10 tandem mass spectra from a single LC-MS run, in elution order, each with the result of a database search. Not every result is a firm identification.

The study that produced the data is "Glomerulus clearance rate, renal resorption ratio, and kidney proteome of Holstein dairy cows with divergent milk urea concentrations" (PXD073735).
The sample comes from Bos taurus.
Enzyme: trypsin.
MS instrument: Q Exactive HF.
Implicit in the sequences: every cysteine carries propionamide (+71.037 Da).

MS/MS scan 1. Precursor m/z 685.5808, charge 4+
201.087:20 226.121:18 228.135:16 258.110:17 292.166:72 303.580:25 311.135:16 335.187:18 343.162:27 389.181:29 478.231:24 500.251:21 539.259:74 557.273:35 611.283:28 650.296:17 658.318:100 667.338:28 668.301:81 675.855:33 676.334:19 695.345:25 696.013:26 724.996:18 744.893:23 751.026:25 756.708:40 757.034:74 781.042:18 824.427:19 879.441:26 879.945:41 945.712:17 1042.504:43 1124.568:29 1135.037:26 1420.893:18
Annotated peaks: 335.187 [y3 +TSK], 824.427 [y7], 1124.568 [y10 +SVN], 744.893 [y13(2+) +KHV], 879.441 [y16(2+) +PGD], 1042.504 [y19(2+) +PDN], 695.345 [y19(3+)], 756.708 [y21(3+) +PS], 311.135 [b4-H2O], 258.110 [internal AEG], 343.162 [internal VQD], 879.945 [y16(2+)+i]
Top hit: AAEGAAPSPDNPGDKHVSVNFVQDTSK isolated at M+1 [80%]
Observed mass: 2738.294 Da (M+1 peak)

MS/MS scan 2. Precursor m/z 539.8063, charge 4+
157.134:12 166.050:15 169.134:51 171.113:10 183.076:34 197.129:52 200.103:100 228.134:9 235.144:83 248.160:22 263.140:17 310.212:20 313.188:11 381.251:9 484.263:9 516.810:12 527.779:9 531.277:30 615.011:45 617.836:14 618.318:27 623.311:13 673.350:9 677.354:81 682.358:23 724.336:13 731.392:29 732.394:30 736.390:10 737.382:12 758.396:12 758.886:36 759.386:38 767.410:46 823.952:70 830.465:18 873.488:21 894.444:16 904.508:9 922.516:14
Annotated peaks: 904.508 [y8], 516.810 [y9(2+) +K], 617.836 [y11(2+) +SD], 682.358 [y12(2+) +E], 767.410 [y14(2+) +AV], 823.952 [y15(2+) +I], 873.488 [y16(2+) +V], 615.011 [y17(3+) +P], 200.103 [b2 +AQ], 313.188 [b3 +I], 759.386 [y7-NH3], 673.350 [y12-H2O(2+)], 183.076 [b2-NH3], 169.134 [internal PV-CO], 171.113 [internal AV], 197.129 [internal PV], 310.212 [internal IPV], 381.251 [internal PVIA]
Top hit: AQIPVIAVESDKKQLETASK isolated at M+1 [90%]
Calculated monoisotopic mass: 2154.1896 Da
Source protein: Peroxisomal bifunctional enzyme (EHHADH, A0AAA9SND8)
Protein's organism: Bos taurus
Observed mass: 2155.196 Da (M+1 peak)

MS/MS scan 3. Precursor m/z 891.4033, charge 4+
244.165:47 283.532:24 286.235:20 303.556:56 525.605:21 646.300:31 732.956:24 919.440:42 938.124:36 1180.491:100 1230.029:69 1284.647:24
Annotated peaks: 244.165 [y2 +PK], 646.300 [y6], 919.440 [y9 +SSV], 1180.491 [b22(2+)], 1230.029 [b23(2+) +V]
Top hit: EDAAAEQEKGAESEDARQEEADVLASSVSDAEPK isolated at M+1 [60%]
Observed mass: 3561.584 Da (M+1 peak)

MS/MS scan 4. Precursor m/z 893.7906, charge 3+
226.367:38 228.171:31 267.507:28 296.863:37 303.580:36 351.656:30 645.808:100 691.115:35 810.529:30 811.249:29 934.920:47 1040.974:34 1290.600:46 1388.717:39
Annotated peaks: 1290.600 [y11], 645.808 [y11(2+)], 934.920 [y16(2+)], 1040.974 [y18(2+) +IV], 228.171 [b2 +VK], 810.529 [b8], 1388.717 [b13]
Top hit: VKASVLIVYGDQDPM(+15.99)GQTSFEHLK isolated at M+1 [60%]
Observed mass: 2678.350 Da (M+1 peak)

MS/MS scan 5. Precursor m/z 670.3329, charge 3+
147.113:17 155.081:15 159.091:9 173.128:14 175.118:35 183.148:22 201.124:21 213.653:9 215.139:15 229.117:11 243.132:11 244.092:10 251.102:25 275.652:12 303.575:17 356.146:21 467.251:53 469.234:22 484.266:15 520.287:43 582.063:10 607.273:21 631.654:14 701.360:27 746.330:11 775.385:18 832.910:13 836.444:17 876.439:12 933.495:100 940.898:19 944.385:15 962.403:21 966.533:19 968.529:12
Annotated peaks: 175.118 [y1 +R], 520.287 [y4 +PFT], 836.444 [y7 +GMK], 933.495 [y8 +P], 467.251 [y8(2+)], 701.360 [y12(2+)], 631.654 [y16(3+)], 607.273 [b5], 962.403 [b8 +PEE], 155.081 [internal PG], 215.139 [internal EL-CO], 243.132 [internal EL], 356.146 [internal PEE]
Top hit: DTKDFPEELPGMKPFTR isolated at M+1 [90%]
Calculated monoisotopic mass: 2006.9772 Da
Source protein: Methylmalonyl-CoA mutase, mitochondrial (MMUT, A0A3Q1LHQ2)
Protein's organism: Bos taurus
Observed mass: 2007.977 Da (M+1 peak)

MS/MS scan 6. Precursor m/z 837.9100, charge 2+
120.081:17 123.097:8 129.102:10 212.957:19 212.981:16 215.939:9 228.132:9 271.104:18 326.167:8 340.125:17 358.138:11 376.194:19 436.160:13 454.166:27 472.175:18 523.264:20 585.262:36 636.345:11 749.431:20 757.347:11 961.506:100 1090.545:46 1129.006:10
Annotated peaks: 376.194 [y3 +SNR], 523.264 [y4 +F], 636.345 [y5 +I], 749.431 [y6 +L], 961.506 [y8 +PD], 1090.545 [y9 +E], 271.104 [b2 +(+27.99)-QN], 358.138 [b3 +S], 472.175 [b4 +N], 585.262 [b5 +I], 340.125 [b3-H2O], 454.166 [b4-H2O], 228.132 [internal NI], 120.081 [Imm-F]
Top hit: (+27.99)-QNSNIEPDLIFSNR [90%]
Calculated monoisotopic mass: 1673.8009 Da
Error: +2.7 ppm
Source protein: Low-density lipoprotein receptor-related protein 2 (LRP2, F1N6H1)
Protein's organism: Bos taurus
Observed mass: 1673.805 Da

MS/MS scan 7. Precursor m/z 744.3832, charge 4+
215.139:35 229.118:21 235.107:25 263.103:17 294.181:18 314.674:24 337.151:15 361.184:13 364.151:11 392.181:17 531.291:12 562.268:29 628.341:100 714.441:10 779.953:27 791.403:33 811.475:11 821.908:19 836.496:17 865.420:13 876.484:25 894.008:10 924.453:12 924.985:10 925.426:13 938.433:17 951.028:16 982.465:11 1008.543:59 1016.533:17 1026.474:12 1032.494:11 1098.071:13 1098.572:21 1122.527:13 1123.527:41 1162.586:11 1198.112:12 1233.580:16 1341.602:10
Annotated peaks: 1233.580 [y10], 821.908 [y14(2+)], 865.420 [y15(2+) +S], 982.465 [y17(2+) +SM(+15.99)], 811.475 [b9]
Top hit: IAALQSAGVVVSM(+15.99)SPAQLGTTMYKEFEK isolated at M+2 [60%] or TISGGYAEYALAADHTVYTLPEKLDFK isolated at M+1 [5%]
Observed mass: 2973.504 Da (M+2 peak)

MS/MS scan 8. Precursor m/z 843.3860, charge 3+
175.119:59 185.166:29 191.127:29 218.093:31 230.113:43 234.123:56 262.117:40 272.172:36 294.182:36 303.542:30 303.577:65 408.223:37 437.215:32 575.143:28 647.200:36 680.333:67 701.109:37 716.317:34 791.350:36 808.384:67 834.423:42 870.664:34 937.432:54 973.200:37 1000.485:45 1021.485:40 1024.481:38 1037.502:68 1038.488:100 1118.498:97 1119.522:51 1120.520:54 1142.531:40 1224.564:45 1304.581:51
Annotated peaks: 294.182 [y2 +FK], 408.223 [y3 +N], 680.333 [y6 +SAN], 808.384 [y7 +Q], 937.432 [y8 +Q(+0.98)], 1038.488 [y9 +T], 1224.564 [y10 +W], 262.117 [b2 +NF], 1118.498 [b10], 1304.581 [b11 +W], 791.350 [y7-NH3], 234.123 [a2]
Top hit: NFNKDGDLVDWWTQ(+0.98)QSANNFK [85%]
Calculated monoisotopic mass: 2527.1404 Da
Error: -1.7 ppm
Source protein: Neprilysin (MME, E1BPL8)
Protein's organism: Bos taurus
Observed mass: 2527.136 Da

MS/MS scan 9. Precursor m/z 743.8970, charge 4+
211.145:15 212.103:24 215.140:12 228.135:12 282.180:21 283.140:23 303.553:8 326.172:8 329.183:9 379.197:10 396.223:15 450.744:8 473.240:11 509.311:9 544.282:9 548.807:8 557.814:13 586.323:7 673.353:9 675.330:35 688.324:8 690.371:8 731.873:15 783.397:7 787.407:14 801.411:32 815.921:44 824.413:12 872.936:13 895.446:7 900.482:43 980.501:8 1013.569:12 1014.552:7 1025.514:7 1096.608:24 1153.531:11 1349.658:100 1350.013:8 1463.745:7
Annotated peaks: 509.311 [y4], 824.413 [y7 +AED], 895.446 [y8 +A], 1153.531 [y10 +EE], 1349.658 [y12 +PV], 675.330 [y12(2+)], 731.873 [y13(2+) +L], 815.921 [y15(2+) +PA], 544.282 [y15(3+)], 872.936 [y16(2+) +N], 211.145 [b2 +LP], 586.323 [b5 +IFD], 673.353 [b6 +S], 801.411 [b7 +Q], 900.482 [b8 +V], 1013.569 [b9 +I], 783.397 [b7-H2O], 1096.608 [b10-H2O], 212.103 [internal NP], 215.140 [internal IT], 228.135 [internal QV], 282.180 [internal PAL], 283.140 [internal NPA], 326.172 [internal PVE], 329.183 [internal TIN], 396.223 [internal INPA], 473.240 [internal PIFD]
Top hit: LPIFDSQVITINPALPVEEAAEDYAKK isolated at M+1 [95%]
Calculated monoisotopic mass: 2970.5590 Da
Source protein: 6-phosphogluconolactonase (PGLS, Q2TBQ8)
Protein's organism: Bos taurus
Observed mass: 2971.559 Da (M+1 peak)

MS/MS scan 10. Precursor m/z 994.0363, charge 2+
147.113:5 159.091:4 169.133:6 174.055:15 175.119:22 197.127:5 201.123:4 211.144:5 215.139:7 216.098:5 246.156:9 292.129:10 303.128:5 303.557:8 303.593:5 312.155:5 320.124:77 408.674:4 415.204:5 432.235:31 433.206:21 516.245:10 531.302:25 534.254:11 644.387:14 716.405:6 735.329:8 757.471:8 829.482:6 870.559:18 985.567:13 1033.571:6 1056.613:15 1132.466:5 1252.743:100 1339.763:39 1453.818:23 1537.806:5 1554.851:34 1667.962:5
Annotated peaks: 175.119 [y1 +R], 246.156 [y2 +A], 432.235 [y3 +W], 531.302 [y4 +V], 644.387 [y5 +I], 757.471 [y6 +L], 870.559 [y7 +L], 985.567 [y8 +D], 1056.613 [y9 +A], 1252.743 [y11 +PV], 1339.763 [y12 +S], 1453.818 [y13 +N], 1554.851 [y14 +T], 1667.962 [y15 +I], 320.124 [b2 +TW(+31.99)], 433.206 [b3 +I], 534.254 [b4 +T], 735.329 [b6 +NS], 415.204 [b3-H2O], 516.245 [b4-H2O], 1537.806 [b14-H2O], 292.129 [a2], 169.133 [internal PV-CO], 197.127 [internal PV], 215.139 [internal IT], 216.098 [internal TN], 303.128 [internal TNS], 159.091 [Imm-W]
Top hit: TW(+31.99)ITNSPVADLLIVWAR [90%]
Calculated monoisotopic mass: 1986.0575 Da
Error: +0.3 ppm
Source protein: Glutaryl-CoA dehydrogenase, mitochondrial (GCDH, Q2KHZ9)
Protein's organism: Bos taurus
Observed mass: 1986.058 Da